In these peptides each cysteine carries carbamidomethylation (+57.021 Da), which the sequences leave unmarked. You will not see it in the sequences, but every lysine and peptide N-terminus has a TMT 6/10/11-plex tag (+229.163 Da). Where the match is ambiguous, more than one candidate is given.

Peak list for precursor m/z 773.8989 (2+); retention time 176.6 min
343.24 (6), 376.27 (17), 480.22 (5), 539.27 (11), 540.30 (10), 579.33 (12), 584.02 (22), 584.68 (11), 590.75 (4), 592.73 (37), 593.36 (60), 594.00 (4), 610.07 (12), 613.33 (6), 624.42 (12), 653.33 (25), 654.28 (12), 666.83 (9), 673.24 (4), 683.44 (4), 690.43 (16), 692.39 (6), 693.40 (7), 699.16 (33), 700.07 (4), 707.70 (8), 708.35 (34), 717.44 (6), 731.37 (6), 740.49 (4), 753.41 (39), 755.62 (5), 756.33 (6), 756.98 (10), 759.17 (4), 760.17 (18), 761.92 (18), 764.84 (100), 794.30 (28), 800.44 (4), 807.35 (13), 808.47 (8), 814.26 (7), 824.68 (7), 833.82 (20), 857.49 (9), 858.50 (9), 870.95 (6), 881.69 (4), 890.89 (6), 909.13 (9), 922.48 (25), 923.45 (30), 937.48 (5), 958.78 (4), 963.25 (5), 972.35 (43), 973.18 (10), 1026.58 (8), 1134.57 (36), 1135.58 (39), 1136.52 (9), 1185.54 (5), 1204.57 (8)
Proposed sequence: LPAIEPSDQGQY
Assignment confidence: 0.35
Alternatives: none in contention
Neutral mass: 1545.783 Da
Assignments: 343.24: b(1), 624.42: b(4), 753.41: b(5), 764.84: precursor-18^2, 794.30: y(7), 923.45: y(8), 937.48: b(7), 1204.57: y(11)

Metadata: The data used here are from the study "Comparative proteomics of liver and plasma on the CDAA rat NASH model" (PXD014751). Sample from Rattus norvegicus. Experimental condition: strain: Han Wistar (RjHan:WI); time: 12 weeks on diet; diet: CDAA and CSAA animals mixed in one TMT plex. Peptides were produced with trypsin as the protease. Instrument used: Orbitrap Fusion Lumos. Fragmentation used: CID. Fragments were measured at unit resolution, so match them within 0.5 m/z.